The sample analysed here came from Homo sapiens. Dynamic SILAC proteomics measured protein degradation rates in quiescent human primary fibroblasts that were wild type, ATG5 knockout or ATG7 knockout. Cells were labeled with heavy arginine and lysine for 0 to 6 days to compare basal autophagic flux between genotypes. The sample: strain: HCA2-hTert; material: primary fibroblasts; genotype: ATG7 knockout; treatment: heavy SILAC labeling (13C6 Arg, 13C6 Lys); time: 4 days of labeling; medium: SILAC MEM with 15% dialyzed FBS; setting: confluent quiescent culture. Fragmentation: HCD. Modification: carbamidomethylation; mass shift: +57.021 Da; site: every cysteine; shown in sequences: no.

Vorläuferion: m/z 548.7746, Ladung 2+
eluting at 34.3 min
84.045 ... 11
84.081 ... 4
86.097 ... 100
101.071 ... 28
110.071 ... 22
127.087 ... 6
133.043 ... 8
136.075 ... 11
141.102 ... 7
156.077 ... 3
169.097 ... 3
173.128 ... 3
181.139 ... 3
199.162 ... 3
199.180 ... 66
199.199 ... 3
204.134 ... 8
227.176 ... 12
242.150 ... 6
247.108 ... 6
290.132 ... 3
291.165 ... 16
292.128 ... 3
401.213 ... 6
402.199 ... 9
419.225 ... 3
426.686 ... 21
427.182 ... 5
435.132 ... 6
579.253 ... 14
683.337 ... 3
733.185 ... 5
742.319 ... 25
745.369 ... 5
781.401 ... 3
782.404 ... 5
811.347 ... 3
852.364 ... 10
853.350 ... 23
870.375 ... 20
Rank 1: LIQYCQSKG
Probability correct: 99%
Next best: none close
Modifications: only the fixed ones
Elemental formula: C47H77N13O15S
Mass error: -3.3 ppm
Bond coverage: 6 of 8
From protein: Aldo-keto reductase family 1 member B1 (AKR1B1, P15121)
Taxon: Homo sapiens
Residues the ladder does not order: K8-G9
Peak assignments: 84.05 (imm(Q-NH3)), 84.08 (imm(K-NH3)), 86.10 (imm(L/I)), 101.07 (imm(Q)), 133.04 (imm(C(cam))), 136.08 (imm(Y)), 199.18 (a2), 204.13 (y2), 227.18 (b2), 242.15 (int IQ), 290.13 (y5++), 291.17 (y3), 292.13 (int QY), 401.21 (y4-H2O), 402.20 (y4-NH3), 419.23 (y4), 426.69 (y7-H2O++), 427.18 (y7-NH3++), 579.25 (y5), 742.32 (y6), 852.36 (y7-H2O), 853.35 (y7-NH3), 870.38 (y7)